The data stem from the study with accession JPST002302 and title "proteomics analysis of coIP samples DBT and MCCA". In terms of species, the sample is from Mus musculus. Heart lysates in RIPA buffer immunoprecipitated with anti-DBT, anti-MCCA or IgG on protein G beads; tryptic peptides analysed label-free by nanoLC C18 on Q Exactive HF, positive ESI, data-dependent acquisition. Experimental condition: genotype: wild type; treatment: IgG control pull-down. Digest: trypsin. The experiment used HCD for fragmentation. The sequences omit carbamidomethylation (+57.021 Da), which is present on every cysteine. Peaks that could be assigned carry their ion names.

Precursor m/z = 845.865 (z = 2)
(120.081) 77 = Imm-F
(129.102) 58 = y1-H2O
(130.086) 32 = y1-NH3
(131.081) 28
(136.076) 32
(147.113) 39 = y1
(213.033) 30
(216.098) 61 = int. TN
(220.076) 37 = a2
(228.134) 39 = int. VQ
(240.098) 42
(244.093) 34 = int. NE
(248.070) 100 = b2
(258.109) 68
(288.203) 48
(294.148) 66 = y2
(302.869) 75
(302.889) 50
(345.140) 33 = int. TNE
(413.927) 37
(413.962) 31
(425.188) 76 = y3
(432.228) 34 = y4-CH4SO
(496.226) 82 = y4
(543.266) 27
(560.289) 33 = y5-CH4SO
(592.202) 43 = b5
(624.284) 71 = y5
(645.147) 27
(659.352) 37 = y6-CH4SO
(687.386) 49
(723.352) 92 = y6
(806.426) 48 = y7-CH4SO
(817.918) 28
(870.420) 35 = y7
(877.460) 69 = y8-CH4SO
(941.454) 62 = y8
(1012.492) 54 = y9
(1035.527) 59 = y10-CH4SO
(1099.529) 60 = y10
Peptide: SCTNESAAFVQAMM[+15.9949]K
Certainty: fairly confident, 90%
Next best: SCTNESAAFVQAM[+15.9949]MK - doubtful, 5%
PTMs: oxidation on M14
Molecular formula: C68H111N19O25S3
Organism: Mus musculus
Measured neutral mass: 1689.715 Da
Order not fixed by the main ion series: S1-C2, T3-E5